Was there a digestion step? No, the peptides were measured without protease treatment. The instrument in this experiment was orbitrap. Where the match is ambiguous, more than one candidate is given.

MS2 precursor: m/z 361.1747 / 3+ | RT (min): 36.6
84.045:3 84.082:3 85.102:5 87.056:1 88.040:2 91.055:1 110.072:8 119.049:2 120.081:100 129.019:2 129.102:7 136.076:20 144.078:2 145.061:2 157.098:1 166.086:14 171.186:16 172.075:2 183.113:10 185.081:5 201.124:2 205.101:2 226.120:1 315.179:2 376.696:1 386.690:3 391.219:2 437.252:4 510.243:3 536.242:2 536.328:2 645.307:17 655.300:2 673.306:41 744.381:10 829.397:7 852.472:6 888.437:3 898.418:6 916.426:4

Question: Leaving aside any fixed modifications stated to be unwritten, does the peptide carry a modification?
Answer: The answer is no.

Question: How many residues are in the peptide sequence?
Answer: Residues: 9.

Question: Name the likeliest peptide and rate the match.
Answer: YTRDHVGSF (high, 98%)

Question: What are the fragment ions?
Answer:
immonium D 88.040
immonium H 110.072
immonium F 120.081
int. VG-CO 129.102
immonium Y 136.076
int. GS 145.061
int. VG 157.098
y1 166.086
b6++ 386.690
int. TRDH 510.243
b4 536.242
a5 645.307
b5-H2O 655.300
b5 673.306
b7 829.397
a8 888.437
b8-H2O 898.418
b8 916.426

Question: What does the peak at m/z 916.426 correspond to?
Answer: m/z 916.426, ion b8, the first 8 residues (YTRDHVGS), charge 1+.

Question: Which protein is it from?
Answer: Mitochondrial potassium channel ATP-binding subunit (ABCB8, Q9NUT2), residues 179 to 187.

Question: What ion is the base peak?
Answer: The signal at m/z 120.081 corresponds to immonium F, namely the immonium ion of phenylalanine.